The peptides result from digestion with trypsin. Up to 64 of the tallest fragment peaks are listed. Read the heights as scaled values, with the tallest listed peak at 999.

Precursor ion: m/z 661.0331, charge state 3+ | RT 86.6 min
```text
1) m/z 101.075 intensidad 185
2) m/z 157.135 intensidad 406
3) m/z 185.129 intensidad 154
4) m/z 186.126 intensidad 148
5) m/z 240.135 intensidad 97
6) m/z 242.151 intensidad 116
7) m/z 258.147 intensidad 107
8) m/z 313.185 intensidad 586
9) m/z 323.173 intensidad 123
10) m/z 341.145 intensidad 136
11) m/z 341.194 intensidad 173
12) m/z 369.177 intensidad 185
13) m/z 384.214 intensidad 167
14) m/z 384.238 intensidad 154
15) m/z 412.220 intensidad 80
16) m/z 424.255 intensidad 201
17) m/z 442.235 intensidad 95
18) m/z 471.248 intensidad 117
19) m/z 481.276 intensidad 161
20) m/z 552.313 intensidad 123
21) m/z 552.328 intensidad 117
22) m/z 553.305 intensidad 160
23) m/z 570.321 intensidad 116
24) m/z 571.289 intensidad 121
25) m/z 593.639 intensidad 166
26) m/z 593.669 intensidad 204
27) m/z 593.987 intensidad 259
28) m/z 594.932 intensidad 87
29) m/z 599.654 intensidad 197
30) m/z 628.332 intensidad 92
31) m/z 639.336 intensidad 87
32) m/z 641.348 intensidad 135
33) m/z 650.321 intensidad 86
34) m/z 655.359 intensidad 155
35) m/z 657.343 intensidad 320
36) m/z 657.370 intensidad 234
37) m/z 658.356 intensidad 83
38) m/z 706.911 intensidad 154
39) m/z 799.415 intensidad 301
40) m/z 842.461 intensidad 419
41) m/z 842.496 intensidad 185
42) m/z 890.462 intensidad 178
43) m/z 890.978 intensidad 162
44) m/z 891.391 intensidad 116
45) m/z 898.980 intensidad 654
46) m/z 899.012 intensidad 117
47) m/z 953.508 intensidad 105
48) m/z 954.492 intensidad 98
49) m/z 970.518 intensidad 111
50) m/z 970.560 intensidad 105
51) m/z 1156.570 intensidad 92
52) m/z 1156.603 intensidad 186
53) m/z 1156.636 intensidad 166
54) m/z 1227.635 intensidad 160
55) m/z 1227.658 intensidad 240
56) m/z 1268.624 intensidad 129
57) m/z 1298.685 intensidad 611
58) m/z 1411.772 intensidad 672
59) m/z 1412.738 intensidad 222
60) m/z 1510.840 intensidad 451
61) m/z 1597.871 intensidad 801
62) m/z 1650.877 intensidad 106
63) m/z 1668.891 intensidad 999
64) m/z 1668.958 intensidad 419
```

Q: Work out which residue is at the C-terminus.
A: It is lysine (K).

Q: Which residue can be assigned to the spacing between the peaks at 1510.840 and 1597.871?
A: The distance between the peaks is 87.031, which fits the residue mass of serine (S), 87.032.

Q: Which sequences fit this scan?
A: ALQASVLAAWQGKPENVAK
How sure: 99%

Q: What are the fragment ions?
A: 157.14 a2+; 185.13 b2+; 313.19 b3+; 341.15 int. PEN; 471.25 b5+; 552.31 b6-H2O+; 553.31 b6-NH3+; 570.32 b6+; 599.65 y17+++; 639.34 y6-H2O+; 655.36 p-NH3+++; 657.34 y6+; 842.46 y8+; 890.46 y17-NH3++; 898.98 y17++; 953.51 y9-NH3+; 970.52 y9+; 1156.60 y10+; 1227.66 y11+; 1298.69 y12+; 1411.77 y13+; 1510.84 y14+; 1597.87 y15+; 1650.88 y16-H2O+; 1668.89 y16+